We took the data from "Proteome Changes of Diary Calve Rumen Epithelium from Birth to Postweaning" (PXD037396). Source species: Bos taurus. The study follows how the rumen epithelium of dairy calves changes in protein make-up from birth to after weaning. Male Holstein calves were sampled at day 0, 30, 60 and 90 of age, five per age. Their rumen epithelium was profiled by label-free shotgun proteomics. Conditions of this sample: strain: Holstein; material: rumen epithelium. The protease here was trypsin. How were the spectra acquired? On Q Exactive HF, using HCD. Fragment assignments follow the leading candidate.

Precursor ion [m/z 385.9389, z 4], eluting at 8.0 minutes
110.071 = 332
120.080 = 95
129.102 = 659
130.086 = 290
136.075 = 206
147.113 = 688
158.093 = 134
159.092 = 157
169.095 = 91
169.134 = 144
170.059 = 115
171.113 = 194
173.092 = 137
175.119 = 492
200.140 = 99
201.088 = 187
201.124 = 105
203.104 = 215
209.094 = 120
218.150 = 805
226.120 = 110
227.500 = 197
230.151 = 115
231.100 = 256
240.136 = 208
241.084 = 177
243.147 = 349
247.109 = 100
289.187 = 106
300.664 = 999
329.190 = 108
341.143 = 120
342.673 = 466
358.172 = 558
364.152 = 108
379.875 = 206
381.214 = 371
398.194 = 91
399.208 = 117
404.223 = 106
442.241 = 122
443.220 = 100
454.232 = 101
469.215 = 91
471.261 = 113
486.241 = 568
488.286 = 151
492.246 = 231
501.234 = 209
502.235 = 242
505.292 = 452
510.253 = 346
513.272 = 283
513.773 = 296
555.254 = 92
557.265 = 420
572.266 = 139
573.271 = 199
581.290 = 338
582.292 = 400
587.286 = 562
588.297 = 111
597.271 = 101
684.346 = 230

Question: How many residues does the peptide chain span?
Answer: 13 residues in total.

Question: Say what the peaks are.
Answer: 110.071 = immonium H, 158.093 = y1-NH3, 175.119 = y1, 226.120 = b2-NH3, 243.147 = b2, 341.143 = b3-NH3, 342.673 = y6++, 358.172 = b3, 398.194 = y7-H2O++, 399.208 = y3, 454.232 = b4-NH3, 469.215 = y4-NH3, 471.261 = b4, 486.241 = y4, 582.292 = b5-NH3, 587.286 = y5, 684.346 = y6

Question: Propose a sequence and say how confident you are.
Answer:
  KNDLQEEPTSSHR - 0.99

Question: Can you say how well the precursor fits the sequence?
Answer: Calc. m/z 385.9392, error -0.8 ppm.

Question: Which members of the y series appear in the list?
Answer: y1, y3, y4, y5 and y6.

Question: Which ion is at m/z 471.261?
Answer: The signal at m/z 471.261 corresponds to b4, namely the first 4 residues (KNDL), charge 1+.